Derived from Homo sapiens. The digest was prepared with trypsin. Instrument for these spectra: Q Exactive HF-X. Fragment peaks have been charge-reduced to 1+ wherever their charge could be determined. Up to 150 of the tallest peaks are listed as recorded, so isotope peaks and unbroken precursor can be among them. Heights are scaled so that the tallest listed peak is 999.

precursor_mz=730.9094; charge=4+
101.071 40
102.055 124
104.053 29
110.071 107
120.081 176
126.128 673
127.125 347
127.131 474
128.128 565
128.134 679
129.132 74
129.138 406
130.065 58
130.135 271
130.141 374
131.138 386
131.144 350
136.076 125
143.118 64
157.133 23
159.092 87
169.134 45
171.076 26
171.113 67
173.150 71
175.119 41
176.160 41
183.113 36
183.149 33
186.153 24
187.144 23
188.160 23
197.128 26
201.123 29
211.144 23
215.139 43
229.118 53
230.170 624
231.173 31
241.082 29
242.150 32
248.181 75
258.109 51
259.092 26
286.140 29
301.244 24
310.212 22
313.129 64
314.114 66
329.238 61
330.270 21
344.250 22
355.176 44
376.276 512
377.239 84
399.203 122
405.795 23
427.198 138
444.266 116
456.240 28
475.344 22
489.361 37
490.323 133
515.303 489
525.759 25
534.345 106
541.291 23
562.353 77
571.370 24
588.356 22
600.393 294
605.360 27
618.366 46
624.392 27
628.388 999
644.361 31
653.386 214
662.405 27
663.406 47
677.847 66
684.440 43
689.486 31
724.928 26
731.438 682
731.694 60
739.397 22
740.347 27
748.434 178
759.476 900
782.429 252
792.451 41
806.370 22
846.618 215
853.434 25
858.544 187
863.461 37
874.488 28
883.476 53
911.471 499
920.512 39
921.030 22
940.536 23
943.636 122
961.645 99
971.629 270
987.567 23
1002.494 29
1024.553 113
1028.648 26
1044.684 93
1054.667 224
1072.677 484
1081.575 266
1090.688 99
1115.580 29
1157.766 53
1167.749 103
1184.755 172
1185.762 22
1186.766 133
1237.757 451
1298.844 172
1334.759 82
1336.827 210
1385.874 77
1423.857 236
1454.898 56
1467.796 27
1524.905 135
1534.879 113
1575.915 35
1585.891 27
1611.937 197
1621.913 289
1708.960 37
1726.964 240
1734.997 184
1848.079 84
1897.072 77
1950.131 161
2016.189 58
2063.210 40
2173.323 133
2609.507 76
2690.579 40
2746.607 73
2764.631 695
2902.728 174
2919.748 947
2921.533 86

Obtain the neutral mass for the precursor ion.
The expression (m/z − 1.00728) × 4 evaluates to 2919.608 Da.

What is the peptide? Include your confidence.
[+229.1629]-FLYEELGLDSTSVFEDLK[+229.1629]K[+229.1629]
Conf.: 99%

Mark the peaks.
102.055 -> E immonium, 120.081 -> F immonium, 126.128 -> reporter, 127.125 -> reporter, 127.131 -> reporter, 128.128 -> reporter, 128.134 -> reporter, 129.132 -> reporter, 129.138 -> reporter, 130.135 -> reporter, 130.141 -> reporter, 131.138 -> reporter, 131.144 -> reporter, 136.076 -> Y immonium, 230.170 -> intact tag, 231.173 -> intact tag isotope, 286.140 -> int(GLD), 376.276 -> y1, 377.239 -> b1, 490.323 -> b2, 653.386 -> b3, 782.429 -> b4, 846.618 -> y3, 883.476 -> a5, 911.471 -> b5, 943.636 -> y4-H2O, 961.645 -> y4, 1024.553 -> b6, 1072.677 -> y5-H2O, 1081.575 -> b7, 1090.688 -> y5, 1237.757 -> y6, 1336.827 -> y7, 1423.857 -> y8, 1524.905 -> y9, 1611.937 -> y10, 1708.960 -> y11-H2O, 1726.964 -> y11, 1897.072 -> y13

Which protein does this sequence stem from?
Prolyl endopeptidase-like (PREPL, Q4J6C6), residues 705 to 723.

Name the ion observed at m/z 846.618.
m/z 846.618 represents y3, namely the last 3 residues (LKK), charge 1+.

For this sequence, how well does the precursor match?
theoretical_mz=730.9095; error=-0.2 ppm.

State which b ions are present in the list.
b1, b2, b3, b4, b5, b6 and b7.